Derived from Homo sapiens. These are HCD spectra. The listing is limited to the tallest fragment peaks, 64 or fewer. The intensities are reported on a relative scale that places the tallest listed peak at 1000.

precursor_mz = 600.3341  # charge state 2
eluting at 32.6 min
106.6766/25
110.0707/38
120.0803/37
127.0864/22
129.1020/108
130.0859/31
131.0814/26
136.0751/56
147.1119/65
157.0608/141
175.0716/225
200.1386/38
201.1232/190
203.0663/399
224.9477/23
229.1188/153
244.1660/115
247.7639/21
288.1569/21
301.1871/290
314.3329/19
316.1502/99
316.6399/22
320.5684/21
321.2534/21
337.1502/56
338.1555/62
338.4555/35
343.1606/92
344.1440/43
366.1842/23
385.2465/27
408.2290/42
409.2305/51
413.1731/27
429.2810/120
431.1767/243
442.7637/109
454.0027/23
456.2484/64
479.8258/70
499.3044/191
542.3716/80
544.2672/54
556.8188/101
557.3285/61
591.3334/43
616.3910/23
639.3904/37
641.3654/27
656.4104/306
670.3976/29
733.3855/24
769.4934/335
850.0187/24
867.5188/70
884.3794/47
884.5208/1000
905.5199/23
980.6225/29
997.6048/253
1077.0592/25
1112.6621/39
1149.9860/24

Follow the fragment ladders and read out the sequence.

The precursor appears at m/z 600.3341 with charge 2+; its neutral mass is 1198.654 Da.

y ions in order from the C-terminus, measured from water plus a proton (19.018):
y1 147.1119: +128.0941 = K
y2 244.1660: +97.0541 = P
y3 301.1871: +57.0211 = G
y4 429.2810: +128.0939 = K
y5 542.3716: +113.0906 = L/I
y6 656.4104: +114.0388 = N
y7 769.4934: +113.0830 = L/I
y8 884.5208: +115.0274 = D
y9 997.6048: +113.0840 = L/I
What remains between the final y ion and the whole peptide (MH+)? 202.06 = possibly D + S

Stepping through the b ions from the N-terminus, beginning from a proton (1.007):
b2 203.0663: +202.0590 = possibly A + M, or D + S
b3 316.1502: +113.0839 = L/I
b4 431.1767: +115.0265 = D
b5 544.2672: +113.0905 = L/I

Putting the steps together: [202.0590 Da]LDLNLKGPK. This is not a full sequence. Leu and Ile weigh the same, so both are written L.

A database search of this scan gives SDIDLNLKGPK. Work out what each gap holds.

202.0590 Da is SD, whose residues add up to 202.059.
Whole peptide: calculated 1198.656 Da, measured 1198.654.

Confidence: confident
Peak labels: 129.1020 (y1-18) | 130.0859 (y1-17) | 147.1119 (y1) | 175.0716 (a2) | 201.1232 (DI-28 internal) | 203.0663 (b2) | 229.1188 (DI internal) | 244.1660 (y2) | 288.1569 (a3) | 301.1871 (y3) | 316.1502 (b3) | 343.1606 (DLN internal) | 344.1440 (DID internal) | 385.2465 (y7^2) | 429.2810 (y4) | 431.1767 (b4) | 442.7637 (y8^2) | 456.2484 (IDLN internal) | 499.3044 (y9^2) | 542.3716 (y5) | 544.2672 (b5) | 556.8188 (y10^2) | 591.3334 (parent-18^2) | 656.4104 (y6) | 769.4934 (y7) | 884.5208 (y8) | 997.6048 (y9)